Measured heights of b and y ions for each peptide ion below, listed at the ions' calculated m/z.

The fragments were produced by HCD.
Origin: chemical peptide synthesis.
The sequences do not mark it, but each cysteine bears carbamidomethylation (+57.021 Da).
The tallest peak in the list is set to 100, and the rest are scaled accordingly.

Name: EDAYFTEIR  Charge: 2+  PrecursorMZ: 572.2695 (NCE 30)
> 175.119 (8) (y1)
> 245.077 (19) (b2)
> 288.203 (14) (y2)
> 316.114 (17) (b3)
> 333.184 (2) (y5++)
> 414.716 (2) (y6++)
> 417.246 (11) (y3)
> 518.293 (51) (y4)
> 665.362 (100) (y5)
> 727.293 (1) (b6)
> 828.425 (36) (y6)
> 899.462 (25) (y7)
> 1014.489 (5) (y8)

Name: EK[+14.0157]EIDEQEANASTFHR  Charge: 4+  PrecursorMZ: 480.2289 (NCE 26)
> 175.119 (17) (y1)
> 272.160 (3) (b2)
> 280.651 (9) (y4++)
> 312.178 (19) (y2)
> 315.161 (6) (b5++)
> 324.167 (14) (y5++)
> 359.685 (24) (y6++)
> 379.682 (11) (b6++)
> 387.520 (2) (y10+++)
> 401.203 (21) (b3)
> 416.707 (50) (y7++)
> 443.711 (21) (b7++)
> 452.225 (100) (y8++)
> 459.246 (33) (y3)
> 508.233 (35) (b8++)
> 514.287 (26) (b4)
> 516.747 (98) (y9++)
> 560.294 (39) (y4)
> 580.776 (22) (y10++)
> 629.314 (79) (b5)
> 636.291 (12) (b11++)
> 645.297 (7) (y11++)
> 647.326 (78) (y5)
> 718.363 (36) (y6)
> 758.357 (42) (b6)
> 759.353 (10) (y13++)
> 832.406 (24) (y7)
> 886.415 (18) (b7)
> 903.443 (8) (y8)
> 1015.458 (3) (b8)

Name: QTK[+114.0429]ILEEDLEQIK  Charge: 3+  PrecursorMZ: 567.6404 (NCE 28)
> 147.113 (24) (y1)
> 230.114 (5) (b2)
> 260.197 (19) (y2)
> 293.171 (3) (b4++)
> 315.695 (8) (y5++)
> 349.713 (5) (b5++)
> 373.208 (3) (y6++)
> 388.255 (23) (y3)
> 414.235 (2) (b6++)
> 437.729 (2) (y7++)
> 472.251 (6) (b3)
> 478.756 (2) (b7++)
> 502.251 (2) (y8++)
> 517.298 (69) (y4)
> 536.269 (4) (b8++)
> 558.793 (5) (y9++)
> 585.336 (10) (b4)
> 630.382 (59) (y5)
> 657.333 (2) (b10++)
> 698.420 (7) (b5)
> 721.362 (1) (b11++)
> 736.404 (11) (y11++)
> 745.409 (100) (y6)
> 786.928 (4) (y12++)
> 827.462 (6) (b6)
> 874.452 (98) (y7)
> 956.505 (2) (b7)
> 1003.494 (56) (y8)
> 1071.532 (3) (b8)
> 1116.578 (12) (y9)
> 1229.662 (3) (y10)

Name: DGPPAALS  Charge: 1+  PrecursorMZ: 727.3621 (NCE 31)
> 270.108 (34) (b3)
> 367.161 (15) (b4)
> 438.198 (46) (b5)
> 458.261 (14) (y5)
> 509.235 (81) (b6)
> 555.314 (100) (y6)
> 622.320 (35) (b7)

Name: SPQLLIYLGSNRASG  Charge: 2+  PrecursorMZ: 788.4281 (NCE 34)
> 185.092 (8) (b2)
> 313.151 (31) (b3)
> 390.210 (2) (y4)
> 426.235 (56) (b4)
> 504.252 (5) (y5)
> 539.319 (33) (b5)
> 591.284 (11) (y6)
> 648.306 (56) (y7)
> 652.403 (10) (b6)
> 761.390 (43) (y8)
> 815.466 (4) (b7)
> 924.453 (100) (y9)
> 1037.537 (86) (y10)
> 1150.621 (58) (y11)
> 1263.706 (23) (y12)
> 1391.764 (9) (y13)

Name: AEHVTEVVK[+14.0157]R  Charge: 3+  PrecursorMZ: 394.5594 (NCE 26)
> 175.119 (7) (y1)
> 201.087 (13) (b2)
> 208.653 (2) (y3++)
> 258.187 (20) (y4++)
> 317.230 (7) (y2)
> 322.708 (2) (y5++)
> 338.146 (13) (b3)
> 373.232 (33) (y6++)
> 416.298 (9) (y3)
> 422.766 (73) (y7++)
> 437.214 (2) (b4)
> 491.296 (100) (y8++)
> 515.366 (4) (y4)
> 555.817 (11) (y9++)
> 644.409 (4) (y5)
> 667.305 (2) (b6)
> 745.457 (18) (y6)
> 844.525 (4) (y7)

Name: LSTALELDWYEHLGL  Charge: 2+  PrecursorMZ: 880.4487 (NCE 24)
> 132.102 (2) (y1)
> 189.123 (5) (y2)
> 201.123 (14) (b2)
> 302.171 (13) (b3)
> 302.207 (9) (y3)
> 373.208 (71) (b4)
> 439.266 (41) (y4)
> 486.292 (42) (b5)
> 568.309 (34) (y5)
> 615.335 (50) (b6)
> 694.348 (9) (y11++)
> 728.419 (22) (b7)
> 729.849 (26) (b12++)
> 731.372 (63) (y6)
> 780.391 (15) (y13++)
> 786.391 (13) (b13++)
> 814.901 (21) (b14++)
> 823.907 (6) (y14++)
> 843.446 (23) (b8)
> 917.452 (55) (y7)
> 1029.525 (13) (b9)
> 1032.479 (97) (y8)
> 1145.563 (85) (y9)
> 1192.589 (5) (b10)
> 1274.605 (100) (y10)
> 1321.631 (3) (b11)
> 1387.689 (48) (y11)
> 1458.726 (23) (y12)
> 1559.774 (7) (y13)
> 1646.806 (3) (y14)

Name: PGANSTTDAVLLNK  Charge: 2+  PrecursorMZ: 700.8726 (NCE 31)
> 147.113 (49) (y1)
> 155.081 (60) (b2)
> 226.119 (93) (b3)
> 261.156 (100) (y2)
> 340.162 (41) (b4)
> 374.240 (54) (y3)
> 427.194 (18) (b5)
> 487.324 (57) (y4)
> 586.392 (10) (y5)
> 629.289 (5) (b7)
> 652.346 (5) (y13++)
> 657.429 (22) (y6)
> 744.316 (29) (b8)
> 772.456 (20) (y7)
> 815.353 (31) (b9)
> 873.504 (40) (y8)
> 914.421 (74) (b10)
> 974.552 (41) (y9)
> 1027.505 (61) (b11)
> 1061.584 (47) (y10)
> 1140.589 (19) (b12)
> 1175.627 (32) (y11)
> 1246.664 (17) (y12)
> 1254.632 (7) (b13)
> 1303.685 (34) (y13)

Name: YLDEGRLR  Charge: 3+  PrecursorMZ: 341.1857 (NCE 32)
> 175.119 (25) (y1)
> 251.166 (37) (y4++)
> 277.155 (17) (b2)
> 288.203 (13) (y2)
> 315.688 (100) (y5++)
> 373.201 (51) (y6++)
> 429.743 (51) (y7++)
> 501.326 (3) (y4)
> 630.368 (3) (y5)
> 745.395 (4) (y6)